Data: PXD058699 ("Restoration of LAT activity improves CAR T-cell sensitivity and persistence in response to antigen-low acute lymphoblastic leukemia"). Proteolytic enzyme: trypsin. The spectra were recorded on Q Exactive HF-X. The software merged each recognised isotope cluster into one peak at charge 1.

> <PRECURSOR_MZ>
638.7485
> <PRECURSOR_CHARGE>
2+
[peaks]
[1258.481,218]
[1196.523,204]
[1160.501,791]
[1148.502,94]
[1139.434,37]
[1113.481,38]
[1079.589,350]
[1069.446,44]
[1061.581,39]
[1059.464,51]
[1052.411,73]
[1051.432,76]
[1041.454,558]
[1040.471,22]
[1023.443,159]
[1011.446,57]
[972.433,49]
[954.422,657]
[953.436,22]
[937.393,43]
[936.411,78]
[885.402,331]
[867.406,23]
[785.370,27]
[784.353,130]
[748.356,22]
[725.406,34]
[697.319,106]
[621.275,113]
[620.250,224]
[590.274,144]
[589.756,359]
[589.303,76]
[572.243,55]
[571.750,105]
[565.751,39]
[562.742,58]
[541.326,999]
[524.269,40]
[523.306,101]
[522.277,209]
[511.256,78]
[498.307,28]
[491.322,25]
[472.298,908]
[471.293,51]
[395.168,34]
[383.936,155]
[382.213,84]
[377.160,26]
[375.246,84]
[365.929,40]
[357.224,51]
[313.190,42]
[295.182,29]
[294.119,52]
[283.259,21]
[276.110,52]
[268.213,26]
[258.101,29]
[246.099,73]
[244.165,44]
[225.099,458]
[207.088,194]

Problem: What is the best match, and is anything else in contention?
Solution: HSS[Phospho]TSGEESNR[Label:13C(6)]
P(correct): 95%

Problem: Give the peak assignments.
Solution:
- b2-18, 207.088
- b2, 225.099
- b3-98, 294.119
- y2, 295.182
- y3, 382.213
- b4-98, 395.168
- y4, 511.256
- prec-98^2+, 589.756
- y6, 697.319
- y7, 784.353
- y8, 885.402
- y9-98, 954.422
- y10-98, 1041.454
- y9, 1052.411
- y10, 1139.434

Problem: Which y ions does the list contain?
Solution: y2, y3, y4, y6, y7, y8, y9 and y10.

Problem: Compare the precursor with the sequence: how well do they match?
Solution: The theoretical m/z is 638.7485, which gives an error of 0.0 ppm.

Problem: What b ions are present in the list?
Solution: b2.